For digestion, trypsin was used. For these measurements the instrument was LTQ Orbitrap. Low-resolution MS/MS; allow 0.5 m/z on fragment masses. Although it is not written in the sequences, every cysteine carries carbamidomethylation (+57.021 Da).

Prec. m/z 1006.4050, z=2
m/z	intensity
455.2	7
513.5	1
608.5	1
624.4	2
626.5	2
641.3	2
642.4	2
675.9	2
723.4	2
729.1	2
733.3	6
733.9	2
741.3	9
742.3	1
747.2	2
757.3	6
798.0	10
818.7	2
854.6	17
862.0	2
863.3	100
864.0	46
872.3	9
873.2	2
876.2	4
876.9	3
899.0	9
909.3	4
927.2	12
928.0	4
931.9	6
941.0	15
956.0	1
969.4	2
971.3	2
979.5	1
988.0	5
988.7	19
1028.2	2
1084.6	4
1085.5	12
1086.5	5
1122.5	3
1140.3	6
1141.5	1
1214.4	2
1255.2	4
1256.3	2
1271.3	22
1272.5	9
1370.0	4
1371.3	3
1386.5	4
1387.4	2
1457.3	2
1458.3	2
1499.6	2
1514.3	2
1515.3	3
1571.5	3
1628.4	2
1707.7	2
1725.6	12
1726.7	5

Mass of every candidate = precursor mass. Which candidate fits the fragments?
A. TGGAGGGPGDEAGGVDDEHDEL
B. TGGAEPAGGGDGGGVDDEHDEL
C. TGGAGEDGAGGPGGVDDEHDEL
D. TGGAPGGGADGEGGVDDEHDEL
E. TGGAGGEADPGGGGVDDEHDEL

Option D.

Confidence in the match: very high, 99%
Assignments: {"y5+": 642.4, "y6+": 757.3, "y7+": 872.3, "y8+": 971.3, "y9+": 1028.2, "y10+": 1085.5, "y11+": 1214.4, "y12+": 1271.3, "y13+": 1386.5, "y14+": 1457.3, "y16+": 1571.5, "y18+": 1725.6, "y18++": 863.3, "y19++": 899.0, "b10+": 741.3, "b11+": 798.0, "b12+": 927.2, "b15+": 1140.3, "b16+": 1255.2, "b18+": 1499.6, "b21++": 941.0, "y18-H2O+": 1707.7, "y18-H2O++": 854.6, "b10-H2O+": 723.4, "b12-H2O+": 909.3, "b15-H2O+": 1122.5, "b10+ M+1": 742.3, "y7+ M+1": 873.2, "b12+ M+1": 928.0, "y10+ M+1": 1086.5, "b16+ M+1": 1256.3, "y12+ M+1": 1272.5, "y13+ M+1": 1387.4, "y14+ M+1": 1458.3, "y18+ M+1": 1726.7}